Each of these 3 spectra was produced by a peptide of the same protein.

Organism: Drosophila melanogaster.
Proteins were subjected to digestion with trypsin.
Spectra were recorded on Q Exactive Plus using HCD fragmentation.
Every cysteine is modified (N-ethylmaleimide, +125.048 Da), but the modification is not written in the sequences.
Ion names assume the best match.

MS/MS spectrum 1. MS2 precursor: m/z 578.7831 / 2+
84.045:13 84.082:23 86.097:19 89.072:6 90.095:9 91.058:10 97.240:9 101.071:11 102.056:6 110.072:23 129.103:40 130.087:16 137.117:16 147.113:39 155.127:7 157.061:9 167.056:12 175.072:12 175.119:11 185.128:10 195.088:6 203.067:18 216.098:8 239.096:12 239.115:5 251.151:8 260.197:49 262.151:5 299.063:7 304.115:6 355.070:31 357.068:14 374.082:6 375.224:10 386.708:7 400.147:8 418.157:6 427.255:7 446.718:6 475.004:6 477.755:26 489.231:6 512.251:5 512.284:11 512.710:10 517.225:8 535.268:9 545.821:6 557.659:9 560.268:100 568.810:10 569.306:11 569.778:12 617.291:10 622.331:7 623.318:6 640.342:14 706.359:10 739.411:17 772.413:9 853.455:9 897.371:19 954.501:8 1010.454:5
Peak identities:
* 147.113 = y1
* 260.197 = y2
* 375.224 = y3
* 512.284 = y4
* 640.342 = y5
* 739.411 = y6
* 853.455 = y7
* 954.501 = y8
* 477.755 = y8^2
* 535.268 = y9^2
* 203.067 = b2
* 304.115 = b3
* 418.157 = b4
* 517.225 = b5
* 897.371 = b8
* 1010.454 = b9
* 129.103 = y1-H2O
* 130.087 = y1-NH3
* 622.331 = y5-H2O
* 623.318 = y5-NH3
* 400.147 = b4-H2O
* 175.072 = a2
* 489.231 = a5
* 569.778 = parent-H2O^2
* 216.098 = internal TN
* 84.045 = Imm-Q-NH3
* 84.082 = Imm-K-NH3
* 86.097 = Imm-L/I
* 101.071 = Imm-Q
* 110.072 = Imm-H
Putative peptide: SDTNVQHDIK
Confidence in the match: near certain
Close rivals: none

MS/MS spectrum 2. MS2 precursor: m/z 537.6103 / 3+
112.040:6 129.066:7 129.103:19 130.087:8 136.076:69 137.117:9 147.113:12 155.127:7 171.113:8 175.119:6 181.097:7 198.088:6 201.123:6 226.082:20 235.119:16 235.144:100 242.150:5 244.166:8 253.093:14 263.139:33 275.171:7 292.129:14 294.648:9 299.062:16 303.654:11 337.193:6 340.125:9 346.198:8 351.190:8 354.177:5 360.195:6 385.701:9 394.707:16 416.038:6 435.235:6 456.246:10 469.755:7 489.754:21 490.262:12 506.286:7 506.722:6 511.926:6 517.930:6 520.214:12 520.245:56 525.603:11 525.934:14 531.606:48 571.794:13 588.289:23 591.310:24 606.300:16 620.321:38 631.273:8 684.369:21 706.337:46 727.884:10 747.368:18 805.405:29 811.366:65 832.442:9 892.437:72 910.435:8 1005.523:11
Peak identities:
* 147.113 = y1
* 275.171 = y3
* 490.262 = y5
* 591.310 = y6
* 706.337 = y7
* 805.405 = y8
* 892.437 = y9
* 1005.523 = y10
* 571.794 = y11^2
* 620.321 = y12^2
* 684.369 = y13^2
* 727.884 = y14^2
* 606.300 = b5
* 303.654 = b5^2
* 360.195 = b6^2
* 129.103 = y1-H2O
* 130.087 = y1-NH3
* 201.123 = y2-NH3
* 226.082 = b2-H2O
* 354.177 = b3-H2O
* 588.289 = b5-H2O
* 294.648 = b5-H2O^2
* 351.190 = b6-H2O^2
* 394.707 = b7-H2O^2
* 129.066 = a1
* 531.606 = parent-H2O^3
* 235.119 = internal PH
* 435.235 = internal PHIS
Putative peptide: [Acetyl]-NSKPHISVDTSQGAK
Confidence in the match: very likely
Close rivals: none

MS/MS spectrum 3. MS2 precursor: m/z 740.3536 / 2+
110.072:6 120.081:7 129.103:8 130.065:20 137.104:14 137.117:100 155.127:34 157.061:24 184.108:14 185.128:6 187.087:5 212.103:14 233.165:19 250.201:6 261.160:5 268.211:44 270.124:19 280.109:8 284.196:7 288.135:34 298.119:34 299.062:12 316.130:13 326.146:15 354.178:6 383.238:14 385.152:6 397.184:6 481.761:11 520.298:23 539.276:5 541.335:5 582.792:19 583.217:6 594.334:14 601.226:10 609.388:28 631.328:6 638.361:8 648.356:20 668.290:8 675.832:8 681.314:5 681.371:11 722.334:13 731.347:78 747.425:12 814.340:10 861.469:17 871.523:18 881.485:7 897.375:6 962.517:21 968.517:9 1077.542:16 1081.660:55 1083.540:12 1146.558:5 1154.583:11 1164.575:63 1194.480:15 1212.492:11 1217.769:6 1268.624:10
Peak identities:
* 155.127 = y1
* 268.211 = y2
* 383.238 = y3
* 520.298 = y4
* 648.356 = y5
* 747.425 = y6
* 861.469 = y7
* 962.517 = y8
* 481.761 = y8^2
* 1077.542 = y9
* 539.276 = y9^2
* 1164.575 = y10
* 582.792 = y10^2
* 675.832 = y11^2
* 316.130 = b2
* 1212.492 = b10
* 137.117 = y1-H2O
* 250.201 = y2-H2O
* 631.328 = y5-NH3
* 1146.558 = y10-H2O
* 298.119 = b2-H2O
* 385.152 = b3-H2O
* 601.226 = b5-H2O
* 814.340 = b7-H2O
* 1194.480 = b10-H2O
* 288.135 = a2
* 731.347 = parent-H2O^2
* 110.072 = Imm-H
Putative peptide: EWSDTNVQHDIK[Label:13C(6)15N(2)]
Confidence in the match: near certain
Close rivals: none

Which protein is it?
Endoplasmic reticulum chaperone BiP (Hsc70-3, P29844).

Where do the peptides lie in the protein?
EWSDTNVQHDIK (103-114), SDTNVQHDIK (105-114), NSKPHISVDTSQGAK (124-138).

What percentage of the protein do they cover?
27 of 656 residues, which is 4%.